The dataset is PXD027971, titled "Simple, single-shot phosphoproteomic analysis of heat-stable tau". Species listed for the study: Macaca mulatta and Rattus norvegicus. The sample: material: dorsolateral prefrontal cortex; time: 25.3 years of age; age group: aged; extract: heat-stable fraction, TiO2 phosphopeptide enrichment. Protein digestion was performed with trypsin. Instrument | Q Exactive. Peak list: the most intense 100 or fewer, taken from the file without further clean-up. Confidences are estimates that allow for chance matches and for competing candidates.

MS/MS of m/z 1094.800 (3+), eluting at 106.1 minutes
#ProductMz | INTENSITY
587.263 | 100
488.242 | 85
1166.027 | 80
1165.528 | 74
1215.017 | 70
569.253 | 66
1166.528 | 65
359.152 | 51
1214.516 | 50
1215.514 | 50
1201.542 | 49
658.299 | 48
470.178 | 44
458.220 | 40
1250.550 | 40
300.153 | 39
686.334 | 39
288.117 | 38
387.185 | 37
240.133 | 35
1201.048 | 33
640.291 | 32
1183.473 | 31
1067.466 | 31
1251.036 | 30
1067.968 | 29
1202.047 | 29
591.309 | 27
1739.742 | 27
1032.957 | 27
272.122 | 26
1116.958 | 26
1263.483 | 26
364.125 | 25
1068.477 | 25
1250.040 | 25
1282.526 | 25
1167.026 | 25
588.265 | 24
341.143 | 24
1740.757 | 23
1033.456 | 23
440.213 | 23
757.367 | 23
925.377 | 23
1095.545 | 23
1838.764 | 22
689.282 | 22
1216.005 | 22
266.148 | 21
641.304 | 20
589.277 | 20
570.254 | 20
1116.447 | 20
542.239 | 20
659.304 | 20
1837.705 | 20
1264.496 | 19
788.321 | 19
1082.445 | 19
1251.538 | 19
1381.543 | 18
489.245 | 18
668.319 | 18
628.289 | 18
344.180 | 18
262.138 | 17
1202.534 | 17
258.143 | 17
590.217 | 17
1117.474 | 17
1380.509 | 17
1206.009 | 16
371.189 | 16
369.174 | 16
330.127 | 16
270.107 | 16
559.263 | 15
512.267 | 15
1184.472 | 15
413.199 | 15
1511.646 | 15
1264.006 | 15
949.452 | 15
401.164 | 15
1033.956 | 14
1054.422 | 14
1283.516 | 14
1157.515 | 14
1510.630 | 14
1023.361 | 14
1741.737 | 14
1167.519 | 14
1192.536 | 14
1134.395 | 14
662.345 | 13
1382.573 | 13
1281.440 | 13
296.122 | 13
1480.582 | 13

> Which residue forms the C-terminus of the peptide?
Lysine, symbol K.

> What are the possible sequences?
  VSAEAEVAPVS[+79.9663]PEVTQEVVEEHC[+57.0215]AS[+79.9663]PEDK	firm

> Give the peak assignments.
b6 587.263, y21-H3PO4^2+i 1215.017, b6-H2O 569.253, TQE internal 359.152, y21-H3PO4^2 1214.516, y21-H3PO4^2+2i 1215.514, b5 458.220, y22-H3PO4^2+i 1250.550, AEV internal 300.153, b7 686.334, SAE internal 288.117, b4 387.185, b3-H2O 240.133, y10-H3PO4 1183.473, y15-H3PO4 1739.742, y18-H3PO4^2 1032.957, AEA internal 272.122, y19-H3PO4^2+i 1116.958, PVS[+79.9663] internal 364.125, y22-H3PO4^2 1250.040, y11-H3PO4 1282.526, b6+i 588.265, TQE-H2O internal 341.143, y15-H3PO4+i 1740.757, y18-H3PO4^2+i 1033.456, b5-H2O 440.213, b8 757.367, y8-H3PO4 925.377, b6-H2O+i 570.254, y19-H3PO4^2 1116.447, y15 1837.705, y7-H3PO4 788.321, b7-H2O 668.319, y6-H3PO4 628.289, y2 262.138, b3 258.143, PVS[+79.9663]PE internal 590.217, y11 1380.509, AEVA internal 371.189, b4-H2O 369.174, EAE internal 330.127, SAE-H2O internal 270.107, y10-H3PO4+i 1184.472, y13-H3PO4+i 1511.646, AEAE internal 401.164, y18-H3PO4^2+2i 1033.956, y9-H3PO4 1054.422, y13-H3PO4 1510.630, y8 1023.361, y9-H2O 1134.395, y10 1281.440

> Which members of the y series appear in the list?
y2, y8, y10, y11 and y15.

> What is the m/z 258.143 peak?
m/z 258.143: b3, the first 3 residues (VSA), charge 1+.